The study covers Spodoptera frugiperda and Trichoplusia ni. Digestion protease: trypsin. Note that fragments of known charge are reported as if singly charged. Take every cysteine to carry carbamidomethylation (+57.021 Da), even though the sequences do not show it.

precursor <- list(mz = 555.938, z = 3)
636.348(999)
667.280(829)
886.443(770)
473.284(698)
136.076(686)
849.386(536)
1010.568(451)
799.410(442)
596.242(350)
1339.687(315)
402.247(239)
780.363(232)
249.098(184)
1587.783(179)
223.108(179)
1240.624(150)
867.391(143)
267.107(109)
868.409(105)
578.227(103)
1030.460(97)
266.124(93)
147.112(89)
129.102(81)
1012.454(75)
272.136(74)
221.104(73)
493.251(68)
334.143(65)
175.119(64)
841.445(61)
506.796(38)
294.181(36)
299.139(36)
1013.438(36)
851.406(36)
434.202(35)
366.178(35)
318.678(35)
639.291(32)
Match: HQQSDALSYYAINR
Confidence in the match: 99%
Elemental formula: C72H108N22O24
Explained intensity: 77%
Bonds covered: 9 of 13
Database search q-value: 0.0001
Protein: Protein sly1 homolog (LOC113497207, A0A7E5VWE7)
Stretches of unproven order: H1-Q2, Q3-D5, I12-N13
Assigned peaks: imm Y = 136.076 | y(1) = 175.119 | b(2)-NH3 = 249.098 | b(2) = 266.124 | y(2)-NH3 = 272.136 | y(5)++ = 318.678 | b(6)++ = 334.143 | y(3) = 402.247 | b(8)++ = 434.202 | y(4) = 473.284 | b(5)-H2O = 578.227 | b(5) = 596.242 | y(5) = 636.348 | b(6) = 667.280 | b(7) = 780.363 | y(6) = 799.410 | b(8)-H2O = 849.386 | b(8) = 867.391 | y(7) = 886.443 | b(9)-H2O = 1012.454 | b(9)-NH3 = 1013.438 | b(9) = 1030.460